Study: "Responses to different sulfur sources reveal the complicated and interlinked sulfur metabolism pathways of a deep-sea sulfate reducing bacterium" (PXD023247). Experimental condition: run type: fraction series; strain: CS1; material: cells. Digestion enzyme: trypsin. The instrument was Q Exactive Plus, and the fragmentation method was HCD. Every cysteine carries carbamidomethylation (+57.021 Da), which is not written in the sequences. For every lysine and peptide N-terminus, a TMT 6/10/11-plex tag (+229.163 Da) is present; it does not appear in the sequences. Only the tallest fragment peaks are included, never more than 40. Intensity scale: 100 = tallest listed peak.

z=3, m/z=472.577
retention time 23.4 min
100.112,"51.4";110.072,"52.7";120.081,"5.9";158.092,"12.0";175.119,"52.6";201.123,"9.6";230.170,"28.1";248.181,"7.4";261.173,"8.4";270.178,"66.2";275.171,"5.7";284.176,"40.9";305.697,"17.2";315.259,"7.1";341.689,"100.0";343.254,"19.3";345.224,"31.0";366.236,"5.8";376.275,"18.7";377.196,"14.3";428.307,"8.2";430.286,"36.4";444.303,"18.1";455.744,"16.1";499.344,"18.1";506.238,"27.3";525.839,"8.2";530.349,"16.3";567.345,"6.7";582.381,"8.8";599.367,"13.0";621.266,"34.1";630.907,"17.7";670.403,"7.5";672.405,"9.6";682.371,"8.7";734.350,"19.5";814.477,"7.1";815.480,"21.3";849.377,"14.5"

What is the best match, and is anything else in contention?
ISHDLDEAMR
Confidence: 99%

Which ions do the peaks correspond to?
175.119 y1; 377.196 y3; 506.238 y4; 621.266 y5; 734.350 y6; 849.377 y7; 343.254 b1; 430.286 b2; 567.345 b3; 284.176 b3^2; 682.371 b4; 341.689 b4^2; 455.744 b6^2; 158.092 y1-17; 275.171 b3-18^2; 315.259 a1; 110.072 imm. H; 230.170 tag ion